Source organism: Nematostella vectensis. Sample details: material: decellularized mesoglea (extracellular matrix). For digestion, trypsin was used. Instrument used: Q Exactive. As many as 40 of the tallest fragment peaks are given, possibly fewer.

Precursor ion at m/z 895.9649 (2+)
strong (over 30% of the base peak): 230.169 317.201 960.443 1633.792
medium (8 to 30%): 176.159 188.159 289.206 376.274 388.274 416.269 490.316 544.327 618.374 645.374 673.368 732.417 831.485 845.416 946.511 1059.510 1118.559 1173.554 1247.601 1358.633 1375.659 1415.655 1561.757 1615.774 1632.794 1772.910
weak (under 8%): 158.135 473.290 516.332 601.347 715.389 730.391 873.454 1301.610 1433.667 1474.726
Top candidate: (tmt)-SVQEGDDVNQNK(tmt)
ID confidence: 0.99
Alternative assignments: nothing close
Chemical formula: C68[13C]8H125N19[15N]2O28
Calculated mass: 1789.9212 Da
Explained intensity: 79%
Source protein: Class II aldolase/adducin N-terminal domain-containing protein (NEMVEDRAFT_v1g204900, A7S0I0)
Taxon: Nematostella vectensis
Observed mass: 1789.915 Da
Order taken from the database: none
Ions assigned: 376.27 y1, 490.32 y2, 618.37 y3, 732.42 y4, 831.49 y5, 946.51 y6, 1118.56 y8, 1247.60 y9, 1375.66 y10, 1474.73 y11, 317.20 b1, 416.27 b2, 544.33 b3, 673.37 b4, 730.39 b5, 845.42 b6, 960.44 b7, 1059.51 b8, 1173.55 b9, 1301.61 b10, 1415.66 b11, 473.29 y2-NH3, 601.35 y3-NH3, 715.39 y4-NH3, 1358.63 y10-NH3, 289.21 a1, 388.27 a2, 516.33 a3, 645.37 a4, 230.17 whole tag